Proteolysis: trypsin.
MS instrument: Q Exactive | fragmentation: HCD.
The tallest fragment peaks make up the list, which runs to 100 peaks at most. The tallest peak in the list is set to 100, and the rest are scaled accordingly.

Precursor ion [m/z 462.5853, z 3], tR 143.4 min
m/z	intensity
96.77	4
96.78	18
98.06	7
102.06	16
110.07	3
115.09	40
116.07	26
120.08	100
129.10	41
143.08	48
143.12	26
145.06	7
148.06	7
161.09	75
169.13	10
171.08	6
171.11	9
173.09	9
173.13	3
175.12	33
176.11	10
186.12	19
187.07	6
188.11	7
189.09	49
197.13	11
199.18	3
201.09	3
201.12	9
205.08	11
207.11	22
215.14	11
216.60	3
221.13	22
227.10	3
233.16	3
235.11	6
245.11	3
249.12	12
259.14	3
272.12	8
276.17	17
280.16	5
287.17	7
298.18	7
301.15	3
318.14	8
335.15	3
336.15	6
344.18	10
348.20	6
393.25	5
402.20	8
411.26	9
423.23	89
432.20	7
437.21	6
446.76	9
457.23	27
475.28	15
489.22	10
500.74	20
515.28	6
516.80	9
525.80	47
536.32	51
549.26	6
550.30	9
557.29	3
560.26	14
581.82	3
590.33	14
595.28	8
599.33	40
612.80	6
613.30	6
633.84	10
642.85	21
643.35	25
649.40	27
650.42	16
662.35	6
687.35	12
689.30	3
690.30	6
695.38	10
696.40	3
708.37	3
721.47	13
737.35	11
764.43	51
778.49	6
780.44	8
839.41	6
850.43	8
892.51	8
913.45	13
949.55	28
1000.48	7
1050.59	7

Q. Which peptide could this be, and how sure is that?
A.
  TSFTGKDLLFTR (confidence 0.99)

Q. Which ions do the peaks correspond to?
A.
  120.08 immonium F
  423.23 y3
  161.09 a2
  764.43 y6
  536.32 y4
  189.09 b2
  525.80 y9++
  599.33 y10++
  175.12 y1
  949.55 y8
  649.40 y5
  643.35 y11++ M+1
  207.11 internal SF-CO
  221.13 internal FT-CO
  642.85 y11++
  186.12 internal GK
  276.17 y2
  475.28 y8++
  590.33 y10-H2O++
  249.12 internal FT
  737.35 b7
  633.84 y11-H2O++
  516.80 y9-H2O++
  446.76 y7++
  850.43 b8
  402.20 internal TGKD
  318.14 b3-H2O
  1050.59 y9
  287.17 internal TGK
  171.08 b2-H2O
  235.11 internal SF
  336.15 b3
  301.15 internal GKD
  259.14 y2-NH3

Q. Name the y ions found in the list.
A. y1, y2, y3, y4, y5, y6, y7, y8, y9, y10 and y11.

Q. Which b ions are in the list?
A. b2, b3, b7 and b8.